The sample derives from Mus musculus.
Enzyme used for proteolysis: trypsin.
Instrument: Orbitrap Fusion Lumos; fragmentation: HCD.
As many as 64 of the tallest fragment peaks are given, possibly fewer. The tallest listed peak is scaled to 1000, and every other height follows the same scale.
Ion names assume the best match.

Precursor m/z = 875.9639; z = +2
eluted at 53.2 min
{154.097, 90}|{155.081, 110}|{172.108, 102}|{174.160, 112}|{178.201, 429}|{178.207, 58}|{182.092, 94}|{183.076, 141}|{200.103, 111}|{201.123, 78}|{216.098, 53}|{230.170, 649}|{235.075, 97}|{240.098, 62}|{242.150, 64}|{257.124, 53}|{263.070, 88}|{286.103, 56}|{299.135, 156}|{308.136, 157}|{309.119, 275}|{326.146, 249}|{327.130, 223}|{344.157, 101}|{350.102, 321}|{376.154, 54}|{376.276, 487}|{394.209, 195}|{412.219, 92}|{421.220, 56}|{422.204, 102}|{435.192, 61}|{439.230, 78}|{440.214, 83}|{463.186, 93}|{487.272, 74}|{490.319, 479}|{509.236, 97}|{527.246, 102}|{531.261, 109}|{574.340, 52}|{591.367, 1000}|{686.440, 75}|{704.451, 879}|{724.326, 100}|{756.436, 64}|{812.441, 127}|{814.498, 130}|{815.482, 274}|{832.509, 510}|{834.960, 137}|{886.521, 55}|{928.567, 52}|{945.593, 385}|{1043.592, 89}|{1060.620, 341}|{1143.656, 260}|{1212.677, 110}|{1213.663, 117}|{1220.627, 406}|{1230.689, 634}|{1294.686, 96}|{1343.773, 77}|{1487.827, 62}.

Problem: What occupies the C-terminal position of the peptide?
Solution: K, lysine.

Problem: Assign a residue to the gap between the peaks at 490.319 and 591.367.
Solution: The spacing of 101.048 matches threonine (T), whose residue mass is 101.048.

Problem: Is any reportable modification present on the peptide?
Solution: The answer is yes: oxidation on M7 and a TMT 6/10/11-plex tag on K14.

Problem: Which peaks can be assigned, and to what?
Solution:
y1+ +K(tmt)	376.28
y2+ +N	490.32
y3+ +T	591.37
y4+ +L	704.45
y5+ +Q	832.51
y6+ +L	945.59
y7+ +D	1060.62
y9+ +SM(ox)	1294.69
b2+ +QA	200.10
b3+ +G	257.12
b4+ +S	344.16
y3-NH3+	574.34
y4-H2O+	686.44
y5-H2O+	814.50
y5-NH3+	815.48
y6-NH3+	928.57
y7-NH3+	1043.59
y8-CH4SO+	1143.66
y9-CH4SO+	1230.69
y10-CH4SO+	1343.77
y12-CH4SO+	1487.83
b2-H2O+	182.09
b2-NH3+	183.08
b3-NH3+	240.10
b4-H2O+	326.15
b4-NH3+	327.13
b5-H2O+	439.23
b5-NH3+	440.21
b6-NH3+	527.25
a2+	172.11
int(SI)	201.12
int(TN)	216.10
int(SM(ox))	235.08
int(LQ)	242.15
int(M(ox)D)	263.07
int(SM(ox)D)	350.10
int(M(ox)DL)	376.15
int(SISM(ox))	435.19
int(ISM(ox)D)	463.19
tag ion	230.17

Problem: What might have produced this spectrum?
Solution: QAGSISM(ox)DLQLTNK(tmt)
Probability correct: 99%
Competing matches: n/a

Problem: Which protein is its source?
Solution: AP-1 complex subunit beta-1 (Ap1b1, O35643), residues 738 to 751.

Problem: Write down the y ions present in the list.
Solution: y1, y2, y3, y4, y5, y6, y7 and y9.

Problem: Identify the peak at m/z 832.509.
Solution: m/z 832.509 corresponds to y5+, i.e. the last 5 residues (QLTNK), charge 1+.

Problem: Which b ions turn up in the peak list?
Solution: b2, b3 and b4.